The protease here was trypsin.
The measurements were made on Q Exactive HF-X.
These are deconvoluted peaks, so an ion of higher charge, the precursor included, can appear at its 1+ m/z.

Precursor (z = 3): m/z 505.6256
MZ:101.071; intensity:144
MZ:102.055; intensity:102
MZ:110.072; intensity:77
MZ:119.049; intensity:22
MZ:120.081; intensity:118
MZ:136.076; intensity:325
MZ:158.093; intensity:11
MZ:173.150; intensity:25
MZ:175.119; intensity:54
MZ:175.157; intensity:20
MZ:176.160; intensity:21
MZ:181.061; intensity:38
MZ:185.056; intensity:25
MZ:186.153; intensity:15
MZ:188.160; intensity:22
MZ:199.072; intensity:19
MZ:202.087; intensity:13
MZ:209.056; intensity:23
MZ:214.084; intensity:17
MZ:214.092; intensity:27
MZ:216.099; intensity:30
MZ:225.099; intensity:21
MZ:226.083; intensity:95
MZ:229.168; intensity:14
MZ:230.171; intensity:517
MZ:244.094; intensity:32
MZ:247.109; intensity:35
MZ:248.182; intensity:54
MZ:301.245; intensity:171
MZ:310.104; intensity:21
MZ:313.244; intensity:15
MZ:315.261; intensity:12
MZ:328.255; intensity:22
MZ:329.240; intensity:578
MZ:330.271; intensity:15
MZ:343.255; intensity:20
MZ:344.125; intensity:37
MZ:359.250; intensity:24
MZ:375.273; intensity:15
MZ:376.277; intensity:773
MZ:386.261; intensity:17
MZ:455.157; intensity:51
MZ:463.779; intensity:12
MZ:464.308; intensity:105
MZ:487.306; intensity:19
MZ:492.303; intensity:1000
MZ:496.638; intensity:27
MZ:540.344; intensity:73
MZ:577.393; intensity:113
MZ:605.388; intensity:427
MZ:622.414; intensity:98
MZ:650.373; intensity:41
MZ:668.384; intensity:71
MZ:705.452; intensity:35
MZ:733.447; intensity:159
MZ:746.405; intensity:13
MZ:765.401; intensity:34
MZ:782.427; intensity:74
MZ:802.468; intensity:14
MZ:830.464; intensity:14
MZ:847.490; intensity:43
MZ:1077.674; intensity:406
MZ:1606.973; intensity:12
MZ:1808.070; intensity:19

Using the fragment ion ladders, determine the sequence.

The precursor's neutral mass is 1513.855 Da, given m/z 505.6256 and charge 3+.

With water plus a proton (19.018) as the starting point, the y ladder from the C-terminus reads:
y1 376.277: +357.259 = K(+229.16)
y3 668.384: +292.107 = a gap (could be E + Y, in either order)
y4 782.427: +114.043 = N
Delta mass, final y ion to intact peptide (MH+): 732.44 = an open gap

b-ion ladder, read starting at the N-terminus, from a single proton (1.007):
b1 329.240: +328.233 = V with the terminal +229.16
b2 492.303: +163.063 = Y
b3 605.388: +113.085 = L/I
b4 733.447: +128.059 = Q
b5 847.490: +114.043 = N
From the last b ion to the whole peptide (MH+ - H2O): 649.36 = an open gap

That gives (tmt)-VYLQN[gap 292.107]K(tmt); these steps do not settle the rest. Mass does not tell L from I, so L stands for either.

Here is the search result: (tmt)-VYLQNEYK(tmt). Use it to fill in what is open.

The gap of 292.107 is EY, calculated 292.106.
Whole peptide: calculated 1513.855 Da, measured 1513.855.

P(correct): 0.99
Fragment annotation:
- 101.071: Imm-Q
- 102.055: Imm-E
- 136.076: Imm-Y
- 216.099: NE-CO internal
- 226.083: NE-H2O internal
- 230.171: tag ion
- 244.094: NE internal
- 301.245: a(1)
- 329.240: b(1)
- 359.250: y(1)-NH3
- 376.277: y(1)
- 464.308: a(2)
- 492.303: b(2)
- 577.393: a(3)
- 605.388: b(3)
- 650.373: y(3)-H2O
- 668.384: y(3)
- 705.452: a(4)
- 733.447: b(4)
- 765.401: y(4)-NH3
- 782.427: y(4)
- 830.464: b(5)-NH3
- 847.490: b(5)